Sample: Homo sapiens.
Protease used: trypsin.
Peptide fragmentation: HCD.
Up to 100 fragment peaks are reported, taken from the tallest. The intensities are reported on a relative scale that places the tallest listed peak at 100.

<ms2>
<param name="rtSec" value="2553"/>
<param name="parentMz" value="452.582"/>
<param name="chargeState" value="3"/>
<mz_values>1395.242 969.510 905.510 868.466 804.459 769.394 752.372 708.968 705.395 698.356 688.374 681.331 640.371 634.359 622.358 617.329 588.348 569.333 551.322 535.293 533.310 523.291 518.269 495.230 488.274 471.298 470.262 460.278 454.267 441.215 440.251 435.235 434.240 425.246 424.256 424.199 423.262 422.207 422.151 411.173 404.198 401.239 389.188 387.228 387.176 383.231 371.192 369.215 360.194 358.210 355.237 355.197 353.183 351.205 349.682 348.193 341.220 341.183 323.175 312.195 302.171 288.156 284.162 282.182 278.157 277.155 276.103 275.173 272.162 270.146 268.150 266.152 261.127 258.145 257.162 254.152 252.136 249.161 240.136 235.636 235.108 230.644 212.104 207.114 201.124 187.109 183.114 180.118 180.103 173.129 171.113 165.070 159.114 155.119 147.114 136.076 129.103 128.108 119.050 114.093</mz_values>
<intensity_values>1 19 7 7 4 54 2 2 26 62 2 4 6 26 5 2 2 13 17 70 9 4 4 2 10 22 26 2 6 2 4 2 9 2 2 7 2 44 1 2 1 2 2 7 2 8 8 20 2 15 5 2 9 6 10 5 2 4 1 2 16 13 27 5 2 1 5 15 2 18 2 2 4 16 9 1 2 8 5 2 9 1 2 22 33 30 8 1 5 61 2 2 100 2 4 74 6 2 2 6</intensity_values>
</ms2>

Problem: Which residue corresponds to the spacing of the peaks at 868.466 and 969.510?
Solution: Subtraction gives 101.044, which matches the residue mass of threonine (T) (101.048).

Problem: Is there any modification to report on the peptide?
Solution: Yes, as follows: oxidation on M10.

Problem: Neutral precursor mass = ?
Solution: The neutral mass is 1354.724 Da, from (m/z − 1.00728) × 3.

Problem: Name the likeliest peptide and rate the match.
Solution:
#1 SVTVTVAYLM[Oxidation]QK, probability 0.99

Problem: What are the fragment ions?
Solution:
m/z 129.103: y1-18
m/z 136.076: Imm-Y
m/z 147.114: y1
m/z 159.114: a2
m/z 171.113: internal VA
m/z 173.129: internal VT-28
m/z 183.114: internal VT-18
m/z 187.109: b2
m/z 201.124: internal VT
m/z 207.114: internal AY-28
m/z 235.108: internal AY
m/z 249.161: internal YL-28
m/z 254.152: internal TVA-18
m/z 257.162: y2-18
m/z 258.145: y2-17
m/z 261.127: internal LM[Oxidation]
m/z 268.150: y4^2+
m/z 270.146: b3-18
m/z 272.162: internal TVA
m/z 275.173: y2
m/z 276.103: internal M[Oxidation]Q
m/z 277.155: internal YL
m/z 284.162: internal TVT-18
m/z 288.156: b3
m/z 302.171: internal TVT
m/z 348.193: internal AYL
m/z 349.682: y5^2+
m/z 358.210: y3-64
m/z 369.215: b4-18
m/z 387.228: b4
m/z 389.188: internal LM[Oxidation]Q
m/z 401.239: internal VTVT
m/z 404.198: y3-18
m/z 422.207: y3
m/z 460.278: a5
m/z 470.262: b5-18
m/z 471.298: y4-64
m/z 488.274: b5
m/z 495.230: internal AYLM[Oxidation]
m/z 518.269: y4-17
m/z 535.293: y4
m/z 569.333: b6-18
m/z 634.359: y5-64
m/z 640.371: b7-18
m/z 681.331: y5-17
m/z 698.356: y5
m/z 705.395: y6-64
m/z 752.372: y6-17
m/z 769.394: y6
m/z 868.466: y7
m/z 905.510: y8-64
m/z 969.510: y8

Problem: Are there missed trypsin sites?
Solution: Zero.

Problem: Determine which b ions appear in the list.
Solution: b2, b3, b4 and b5.